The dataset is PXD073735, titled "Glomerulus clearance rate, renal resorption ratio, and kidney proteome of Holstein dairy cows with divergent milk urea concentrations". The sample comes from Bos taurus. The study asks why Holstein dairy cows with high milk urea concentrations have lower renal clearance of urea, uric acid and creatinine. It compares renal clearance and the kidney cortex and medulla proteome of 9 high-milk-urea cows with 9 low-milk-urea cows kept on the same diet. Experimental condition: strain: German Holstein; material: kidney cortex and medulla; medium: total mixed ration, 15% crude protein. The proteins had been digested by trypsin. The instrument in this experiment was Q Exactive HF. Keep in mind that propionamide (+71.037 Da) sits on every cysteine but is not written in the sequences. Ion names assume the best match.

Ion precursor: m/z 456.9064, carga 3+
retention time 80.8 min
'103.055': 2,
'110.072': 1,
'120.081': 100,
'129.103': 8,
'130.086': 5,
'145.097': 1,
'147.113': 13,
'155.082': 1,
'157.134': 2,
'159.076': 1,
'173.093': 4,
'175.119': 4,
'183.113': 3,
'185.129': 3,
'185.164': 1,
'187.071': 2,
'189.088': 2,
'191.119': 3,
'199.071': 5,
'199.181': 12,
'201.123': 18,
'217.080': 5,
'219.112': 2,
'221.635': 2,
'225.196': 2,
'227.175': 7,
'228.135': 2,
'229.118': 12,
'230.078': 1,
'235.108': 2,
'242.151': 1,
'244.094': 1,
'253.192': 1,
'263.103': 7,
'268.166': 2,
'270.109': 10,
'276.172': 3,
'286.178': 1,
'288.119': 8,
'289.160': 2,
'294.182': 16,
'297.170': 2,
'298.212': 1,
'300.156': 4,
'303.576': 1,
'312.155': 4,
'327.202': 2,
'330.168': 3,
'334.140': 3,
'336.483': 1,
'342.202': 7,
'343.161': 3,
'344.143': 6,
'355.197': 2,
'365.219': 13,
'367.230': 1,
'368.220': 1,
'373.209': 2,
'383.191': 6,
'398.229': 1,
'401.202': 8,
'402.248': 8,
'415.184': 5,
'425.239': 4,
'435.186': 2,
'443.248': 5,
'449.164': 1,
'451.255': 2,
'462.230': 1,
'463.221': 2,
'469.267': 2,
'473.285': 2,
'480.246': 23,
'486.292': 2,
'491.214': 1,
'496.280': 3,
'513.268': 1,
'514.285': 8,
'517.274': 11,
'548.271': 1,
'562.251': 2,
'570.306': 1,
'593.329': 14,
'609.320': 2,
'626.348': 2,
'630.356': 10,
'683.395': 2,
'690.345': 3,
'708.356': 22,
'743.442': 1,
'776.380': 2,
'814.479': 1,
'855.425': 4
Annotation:
y1 147.113
y2 294.182
y3 365.219
y3^2 183.113
y4 480.246
y5 593.329
y5^2 297.170
y6 708.356
y7 855.425
b2 227.175
b3 342.202
b4 443.248
b5 514.285
b7 776.380
y1-18 129.103
y1-17 130.086
y2-18 276.172
y4-18 462.230
y4-17 463.221
y6-18 690.345
b4-18 425.239
b5-18 496.280
a2 199.181
a5 486.292
internal TA-28 145.097
internal TA-18 155.082
internal DA-28 159.076
internal TA 173.093
internal DA 187.071
internal DT-28 189.088
internal AF-28 191.119
internal DT-18 199.071
internal DT 217.080
internal AF 219.112
internal FD-28 235.108
internal FD 263.103
internal DTA-18 270.109
internal DTA 288.119
internal LDA 300.156
internal LDT-18 312.155
internal LDT 330.168
internal AFD 334.140
internal DLD 344.143
internal LDTA 401.202
internal DLDA 415.184
internal DTAF 435.186
internal FDLD 491.214
immonium F 120.081
Best match: LLDTAFDLDAFK
Estimated probability: 99%
Modifications: none; Molecular formula: C64H97N13O20; Monoisotopic mass: 1367.6973 Da; Error: +0.1 ppm; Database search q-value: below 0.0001; Order not shown by the fragments: none
Probably co-isolated: LDNLVAILDINR (3+, m/z 456.93): y1 175.119, b2 229.118, y2 289.160, b3 343.161, y3 402.248, y4 517.274, b6 626.348, y5 630.356, y6 743.442, y7 814.479